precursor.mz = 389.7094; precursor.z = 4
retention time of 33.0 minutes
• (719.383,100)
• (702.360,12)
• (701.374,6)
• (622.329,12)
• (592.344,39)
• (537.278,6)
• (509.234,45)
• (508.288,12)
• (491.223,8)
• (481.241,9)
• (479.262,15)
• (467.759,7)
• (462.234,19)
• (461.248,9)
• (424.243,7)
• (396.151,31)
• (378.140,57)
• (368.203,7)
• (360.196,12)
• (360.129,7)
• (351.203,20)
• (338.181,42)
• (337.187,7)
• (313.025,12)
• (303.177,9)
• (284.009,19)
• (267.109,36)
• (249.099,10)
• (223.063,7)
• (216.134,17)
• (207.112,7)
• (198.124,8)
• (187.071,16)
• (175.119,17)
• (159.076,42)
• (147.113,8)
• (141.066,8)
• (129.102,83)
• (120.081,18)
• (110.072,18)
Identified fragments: imm H (110.072) | y1 (175.119) | int(SK-H2O) (198.124) | int(SK) (216.134) | b2-H2O (249.099) | b2 (267.109) | y2 (338.181) | y6++ (360.196) | b3-H2O (378.140) | b3 (396.151) | y7++ (424.243) | a4 (481.241) | b4-H2O (491.223) | y4 (508.288) | b4 (509.234) | y12-NH3++ (701.374) | y6-NH3 (702.360) | y6 (719.383)
Top candidate: HEELLSKPNGIYR
Reliability: 0.99
Modifications: none; Monoisotopic mass: 1554.8154 Da; Mass error: -4.5 ppm; Precursor neutral mass: 1554.808 Da; Order taken from the database: H1-E2, L5-S6, P8-N9, G10-I11

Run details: Species: Homo sapiens. Proteins were cut into peptides with trypsin. Fragmentation = HCD.